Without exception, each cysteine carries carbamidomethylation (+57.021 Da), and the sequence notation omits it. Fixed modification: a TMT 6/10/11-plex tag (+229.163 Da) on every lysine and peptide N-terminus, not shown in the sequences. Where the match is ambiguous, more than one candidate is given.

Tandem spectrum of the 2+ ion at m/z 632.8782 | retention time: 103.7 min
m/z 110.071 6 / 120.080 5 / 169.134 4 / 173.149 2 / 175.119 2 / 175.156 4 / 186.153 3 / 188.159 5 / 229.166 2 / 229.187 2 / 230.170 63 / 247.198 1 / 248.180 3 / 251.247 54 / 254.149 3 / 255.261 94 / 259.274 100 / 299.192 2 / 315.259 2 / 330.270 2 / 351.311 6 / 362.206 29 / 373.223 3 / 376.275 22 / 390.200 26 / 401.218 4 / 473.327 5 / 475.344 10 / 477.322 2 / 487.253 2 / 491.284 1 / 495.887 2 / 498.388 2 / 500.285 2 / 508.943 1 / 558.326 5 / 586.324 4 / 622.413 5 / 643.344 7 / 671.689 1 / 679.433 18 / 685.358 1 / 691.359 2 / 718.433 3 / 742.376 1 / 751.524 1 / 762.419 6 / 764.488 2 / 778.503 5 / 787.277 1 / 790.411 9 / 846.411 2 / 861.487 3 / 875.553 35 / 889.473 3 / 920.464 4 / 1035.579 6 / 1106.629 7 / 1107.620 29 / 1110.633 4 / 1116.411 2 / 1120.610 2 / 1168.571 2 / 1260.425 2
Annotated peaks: imm(F) 120.080, intact tag 230.170, internal PVG 254.149, a1 362.206, y1 376.275, b1 390.200, internal PVGF 401.218, y2 475.344, b2 487.253, internal PVGFV 500.285, a3 558.326, b3 586.324, y3 622.413, b4 643.344, y4 679.433, a5 762.419, y5 778.503, b5 790.411, a6 861.487, y6 875.553, b6 889.473
ID: CPVGFVK, probability 99%
Mods: only the fixed ones
Calculated monoisotopic mass: 1263.7415 Da
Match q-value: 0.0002
Protein's organism: Mytilus galloprovincialis

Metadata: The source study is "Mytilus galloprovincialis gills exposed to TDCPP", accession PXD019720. Taxonomy: Mytilus galloprovincialis. The sample: run type: fraction series; material: gills; mixed conditions: control, solvent control (acetone) and TDCPP 10 µg/L at 7 and 28 days; extract: high pH reversed-phase peptide fraction; fraction: fraction 7. The proteins had been digested by trypsin. What were the spectra measured on? LTQ Orbitrap Elite.